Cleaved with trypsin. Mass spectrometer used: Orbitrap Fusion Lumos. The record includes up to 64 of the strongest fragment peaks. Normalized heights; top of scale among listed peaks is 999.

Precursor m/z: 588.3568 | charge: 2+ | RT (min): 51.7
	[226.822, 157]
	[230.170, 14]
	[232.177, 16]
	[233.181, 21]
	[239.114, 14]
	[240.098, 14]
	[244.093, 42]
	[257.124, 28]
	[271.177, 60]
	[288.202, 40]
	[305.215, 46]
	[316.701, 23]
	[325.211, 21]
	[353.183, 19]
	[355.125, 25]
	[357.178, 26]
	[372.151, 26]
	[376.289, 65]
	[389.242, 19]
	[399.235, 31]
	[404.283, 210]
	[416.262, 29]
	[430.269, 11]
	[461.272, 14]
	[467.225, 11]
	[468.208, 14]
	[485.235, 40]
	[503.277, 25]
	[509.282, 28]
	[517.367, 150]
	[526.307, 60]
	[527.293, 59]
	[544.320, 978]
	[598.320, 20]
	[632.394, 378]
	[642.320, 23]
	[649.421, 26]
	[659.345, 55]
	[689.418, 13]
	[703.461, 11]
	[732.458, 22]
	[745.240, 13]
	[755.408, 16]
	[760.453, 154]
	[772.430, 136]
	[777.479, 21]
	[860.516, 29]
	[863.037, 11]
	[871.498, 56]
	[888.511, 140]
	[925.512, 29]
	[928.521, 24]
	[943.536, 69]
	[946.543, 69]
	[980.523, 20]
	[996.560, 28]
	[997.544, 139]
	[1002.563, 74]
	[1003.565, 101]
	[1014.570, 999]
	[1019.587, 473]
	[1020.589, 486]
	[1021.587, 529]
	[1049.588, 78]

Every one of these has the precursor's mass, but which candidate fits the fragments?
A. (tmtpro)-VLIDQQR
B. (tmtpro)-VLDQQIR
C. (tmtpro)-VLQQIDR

It is B, (tmtpro)-VLDQQIR.

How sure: 0.98
Identified fragments: 544.320 y4 | 632.394 b3 | 404.283 b1 | 760.453 b4 | 517.367 b2 | 888.511 b5 | 772.430 y6 | 376.289 a1 | 526.307 y4-H2O | 271.177 y2-NH3 | 527.293 y4-NH3 | 659.345 y5 | 305.215 intact tag | 288.202 y2 | 485.235 int. LDQQ | 399.235 y3-NH3 | 416.262 y3 | 860.516 a5 | 357.178 int. LDQ | 372.151 int. DQQ | 642.320 y5-NH3 | 732.458 a4 | 755.408 y6-NH3